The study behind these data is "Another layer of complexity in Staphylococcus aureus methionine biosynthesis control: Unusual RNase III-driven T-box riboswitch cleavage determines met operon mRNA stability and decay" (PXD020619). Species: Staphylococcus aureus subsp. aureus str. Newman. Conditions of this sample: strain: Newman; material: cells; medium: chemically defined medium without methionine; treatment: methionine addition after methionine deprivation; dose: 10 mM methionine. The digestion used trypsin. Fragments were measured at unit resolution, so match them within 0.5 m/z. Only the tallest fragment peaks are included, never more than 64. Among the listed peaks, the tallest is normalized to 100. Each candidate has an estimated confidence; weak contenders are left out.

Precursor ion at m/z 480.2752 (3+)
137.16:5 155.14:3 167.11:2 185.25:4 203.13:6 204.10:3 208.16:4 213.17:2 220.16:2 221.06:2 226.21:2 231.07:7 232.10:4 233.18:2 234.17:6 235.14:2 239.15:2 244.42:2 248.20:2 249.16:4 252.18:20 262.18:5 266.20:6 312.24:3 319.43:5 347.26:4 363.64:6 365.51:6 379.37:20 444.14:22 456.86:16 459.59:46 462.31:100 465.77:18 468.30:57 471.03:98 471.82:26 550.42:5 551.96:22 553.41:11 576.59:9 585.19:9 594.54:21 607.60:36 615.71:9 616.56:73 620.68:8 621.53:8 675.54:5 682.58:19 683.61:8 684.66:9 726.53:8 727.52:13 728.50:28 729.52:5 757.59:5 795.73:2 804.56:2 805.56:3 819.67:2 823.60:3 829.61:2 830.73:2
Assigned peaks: y1 (155.14); b2 (208.16); y2 (252.18); b6^2 (379.37); b7^2 (444.14); y11^3 (456.86); y9^2 (551.96); y5 (553.41); b10^2 (594.54); y10-18^2 (607.60); y10^2 (616.56); y6 (682.58); y6 iso1 (683.61); y11^2 (684.66); b6 (757.59)
Possible identities:
1. AK[+8.0142]EHFK[+8.0142]EVTTPK[+8.0142] (0.99)
Mods: a heavy SILAC label on K2, a heavy SILAC label on K6 and a heavy SILAC label on K12 | Theoretical neutral mass: 1437.8042 Da | Intensity explained: 34% | Bonds covered: 7 of 11 | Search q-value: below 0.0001 | Taxon: Staphylococcus aureus